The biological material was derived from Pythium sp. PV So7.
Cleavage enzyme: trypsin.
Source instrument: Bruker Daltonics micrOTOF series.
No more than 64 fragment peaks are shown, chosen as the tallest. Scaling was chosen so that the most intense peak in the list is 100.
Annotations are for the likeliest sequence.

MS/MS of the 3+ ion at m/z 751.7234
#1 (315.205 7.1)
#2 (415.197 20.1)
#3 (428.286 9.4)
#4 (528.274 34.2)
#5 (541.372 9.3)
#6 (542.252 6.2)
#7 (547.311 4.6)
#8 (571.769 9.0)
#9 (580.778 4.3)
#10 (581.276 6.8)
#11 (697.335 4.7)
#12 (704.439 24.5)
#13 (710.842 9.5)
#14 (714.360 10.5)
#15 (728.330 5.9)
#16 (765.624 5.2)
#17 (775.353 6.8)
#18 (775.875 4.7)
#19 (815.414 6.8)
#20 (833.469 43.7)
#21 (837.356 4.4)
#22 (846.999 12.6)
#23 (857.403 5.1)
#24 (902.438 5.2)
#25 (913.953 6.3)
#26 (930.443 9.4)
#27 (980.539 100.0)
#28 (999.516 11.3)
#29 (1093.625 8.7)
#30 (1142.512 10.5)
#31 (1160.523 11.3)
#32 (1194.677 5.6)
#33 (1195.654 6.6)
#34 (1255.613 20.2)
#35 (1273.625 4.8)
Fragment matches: {"315.205": "y3", "415.197": "b4", "428.286": "y4", "528.274": "b5", "541.372": "y5", "547.311": "y9 2+", "697.335": "b6-NH3", "704.439": "y6", "714.360": "b6", "815.414": "b7", "833.469": "y7", "902.438": "a8", "930.443": "b8", "980.539": "y8", "1093.625": "y9", "1142.512": "b10-H2O", "1160.523": "b10", "1194.677": "y10", "1255.613": "b11-H2O", "1273.625": "b11"}
Candidate peptides:
  [Carbamidomethyl]-NSGVIWTDETLFEYLLAPK, low, 60%
  another sequence or form, low, 40%